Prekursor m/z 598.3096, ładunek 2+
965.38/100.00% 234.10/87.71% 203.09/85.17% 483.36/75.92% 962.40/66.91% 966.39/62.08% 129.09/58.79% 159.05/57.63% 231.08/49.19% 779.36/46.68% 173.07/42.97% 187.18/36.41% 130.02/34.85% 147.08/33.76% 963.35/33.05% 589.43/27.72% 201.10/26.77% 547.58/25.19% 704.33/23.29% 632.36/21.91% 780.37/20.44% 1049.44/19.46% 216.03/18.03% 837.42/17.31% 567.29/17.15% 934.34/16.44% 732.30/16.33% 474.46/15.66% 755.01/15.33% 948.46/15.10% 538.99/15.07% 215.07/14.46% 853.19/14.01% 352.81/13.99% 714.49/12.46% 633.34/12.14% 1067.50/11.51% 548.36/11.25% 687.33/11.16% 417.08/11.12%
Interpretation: TEWFRLESK
ID confidence: 99%
Mods: none; Elemental formula: C55H82N14O16; Mass error: +1.1 ppm; Bond coverage: 5 of 8; From protein: Rab11 family-interacting protein 2 (Rab11fip2, G3XA57); Species: Mus musculus; Measured neutral mass: 1194.605 Da; Stretches of unproven order: T1-E2, R5-E7
Peak identities: y1-H2O = 129.09, y1 = 147.08, Imm-W = 159.05, a2 = 203.09, y2-H2O = 216.03, b2 = 231.08, y2 = 234.10, b3 = 417.08, y7-H2O^2 = 474.46, y7^2 = 483.36, precursor-H2O^2 = 589.43, y5 = 632.36, y6 = 779.36, y6+i = 780.37, y7-NH3 = 948.46, b7 = 962.40, b7+i = 963.35, y7 = 965.38, y7+i = 966.39, b8 = 1049.44

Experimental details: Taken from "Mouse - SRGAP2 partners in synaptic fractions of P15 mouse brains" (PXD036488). Species of origin: Mus musculus. Recorded for this sample: strain: Swiss; material: brain synaptic membrane fraction; time: postnatal day 15; extract: co-immunoprecipitation, on-bead tryptic digest. The proteins had been digested by trypsin. The instrument in this experiment was Orbitrap Fusion; ions were fragmented by HCD. The fragment scans are low resolution (about ±0.5 m/z).